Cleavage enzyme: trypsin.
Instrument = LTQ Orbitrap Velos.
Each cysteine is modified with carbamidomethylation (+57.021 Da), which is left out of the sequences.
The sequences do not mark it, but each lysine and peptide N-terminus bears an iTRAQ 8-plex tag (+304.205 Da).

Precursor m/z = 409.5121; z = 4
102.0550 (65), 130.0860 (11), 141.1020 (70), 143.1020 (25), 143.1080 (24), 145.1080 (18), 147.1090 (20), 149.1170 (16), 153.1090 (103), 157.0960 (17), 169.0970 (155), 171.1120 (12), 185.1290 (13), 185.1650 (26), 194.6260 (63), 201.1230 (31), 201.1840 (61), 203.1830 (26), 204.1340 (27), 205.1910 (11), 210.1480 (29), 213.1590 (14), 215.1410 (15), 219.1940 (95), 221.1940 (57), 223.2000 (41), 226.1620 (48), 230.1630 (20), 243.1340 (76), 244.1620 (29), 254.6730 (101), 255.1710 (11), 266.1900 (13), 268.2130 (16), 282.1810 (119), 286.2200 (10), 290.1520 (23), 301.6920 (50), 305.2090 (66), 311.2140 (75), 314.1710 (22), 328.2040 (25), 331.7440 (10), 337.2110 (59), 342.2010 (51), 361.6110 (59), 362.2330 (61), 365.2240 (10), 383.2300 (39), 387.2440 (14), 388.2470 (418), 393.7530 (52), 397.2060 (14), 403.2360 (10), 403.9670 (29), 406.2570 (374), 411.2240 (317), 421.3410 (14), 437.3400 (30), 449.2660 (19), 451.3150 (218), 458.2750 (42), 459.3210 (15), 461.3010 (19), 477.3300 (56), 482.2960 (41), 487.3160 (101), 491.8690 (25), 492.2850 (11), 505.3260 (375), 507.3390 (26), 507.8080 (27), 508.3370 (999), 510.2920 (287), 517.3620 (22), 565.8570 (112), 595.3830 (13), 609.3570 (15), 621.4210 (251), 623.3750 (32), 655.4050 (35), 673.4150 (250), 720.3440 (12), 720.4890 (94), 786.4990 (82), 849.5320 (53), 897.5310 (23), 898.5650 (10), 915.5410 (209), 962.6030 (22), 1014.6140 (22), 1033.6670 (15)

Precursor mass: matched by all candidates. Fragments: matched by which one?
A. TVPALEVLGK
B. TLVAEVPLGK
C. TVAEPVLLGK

Candidate A, TVPALEVLGK. Matching the b and y ions to the spectrum gives 15 for A, 8 for B and 10 for C.

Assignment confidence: confident, 99%
Annotation: 451.3150 [y1], 226.1620 [y1(2+)], 508.3370 [y2], 254.6730 [y2(2+)], 621.4210 [y3], 311.2140 [y3(2+)], 720.4890 [y4], 849.5320 [y5], 565.8570 [y8(2+)], 406.2570 [b1], 505.3260 [b2], 673.4150 [b4], 786.4990 [b5], 915.5410 [b6], 1014.6140 [b7], 487.3160 [b2-H2O], 655.4050 [b4-H2O], 897.5310 [b6-H2O], 477.3300 [a2], 141.1020 [int. PA-CO], 169.0970 [int. PA], 171.1120 [int. LG], 185.1290 [int. AL], 185.1650 [int. VL-CO], 213.1590 [int. VL], 243.1340 [int. LE], 282.1810 [int. PAL], 314.1710 [int. ALE], 342.2010 [int. LEV], 411.2240 [int. PALE], 510.2920 [int. PALEV], 623.3750 [int. PALEVL], 102.0550 [imm(E)], 305.2090 [whole tag]